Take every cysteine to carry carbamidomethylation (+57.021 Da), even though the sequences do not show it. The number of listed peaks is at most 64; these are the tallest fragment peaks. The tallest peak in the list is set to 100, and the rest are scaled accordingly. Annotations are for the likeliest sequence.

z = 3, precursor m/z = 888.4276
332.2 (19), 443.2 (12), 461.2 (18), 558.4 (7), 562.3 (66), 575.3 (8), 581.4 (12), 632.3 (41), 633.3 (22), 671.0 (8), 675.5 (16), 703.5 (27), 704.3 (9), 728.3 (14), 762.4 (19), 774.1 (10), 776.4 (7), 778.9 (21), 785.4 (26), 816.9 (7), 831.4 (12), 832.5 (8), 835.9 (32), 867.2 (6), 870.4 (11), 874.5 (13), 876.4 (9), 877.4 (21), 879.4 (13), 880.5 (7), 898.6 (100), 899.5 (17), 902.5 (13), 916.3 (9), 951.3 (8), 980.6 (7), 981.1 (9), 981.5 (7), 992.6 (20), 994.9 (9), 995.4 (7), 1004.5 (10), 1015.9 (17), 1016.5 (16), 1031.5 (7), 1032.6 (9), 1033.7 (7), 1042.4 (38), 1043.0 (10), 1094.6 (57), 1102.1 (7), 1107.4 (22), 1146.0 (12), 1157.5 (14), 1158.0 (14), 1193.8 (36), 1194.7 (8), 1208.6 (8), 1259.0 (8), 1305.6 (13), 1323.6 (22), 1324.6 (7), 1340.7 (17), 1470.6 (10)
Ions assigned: 332.2 is y3; 443.2 is y4-H2O; 461.2 is y4; 562.3 is y5; 581.4 is b6; 671.0 is b13 2+; 675.5 is y6; 728.3 is b14 2+ or b7; 762.4 is y7; 776.4 is y14-H2O 2+; 778.9 is b15 2+; 785.4 is y14 2+ or b8; 835.9 is b16 2+; 874.5 is y16-H2O 2+; 877.4 is y8; 898.6 is b9; 899.5 is b9 isotope; 951.3 is b18 2+; 992.6 is y9; 994.9 is b19 2+; 1042.4 is y19 2+; 1094.6 is b11; 1102.1 is b21 2+; 1107.4 is y10; 1193.8 is b12; 1194.7 is b12 isotope; 1208.6 is y11; 1259.0 is b24 2+; 1305.6 is y12-H2O; 1323.6 is y12; 1324.6 is y12 isotope; 1340.7 is b13; 1470.6 is y13
Candidates, best first:
* LPSGLIM[+15.9949]GLPVVM[+15.9949]DTDDDSITEGQK: 99%
Elemental formula: C112H187N27O43S2; Mass error: -4.0 ppm; Intensity explained: 66%; Cleavages seen: 15 of 24; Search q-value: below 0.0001; Source protein: sulfate adenylyltransferase (AB1Y20_018687, A0AB34JS56); Residues: 99-123; Taxon: Prymnesium parvum; Precursor neutral mass: 2662.261 Da

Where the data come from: Species sampled: Prymnesium parvum. The sample: strain: 12B1; material: lyophilized cell pellet; extract: tryptic peptides (urea/SDS lysate). Enzymatic digestion was performed using trypsin. The peptide ions were fragmented by CID; the mass spectrometer was Orbitrap Fusion. Fragment m/z values are accurate only to about 0.5.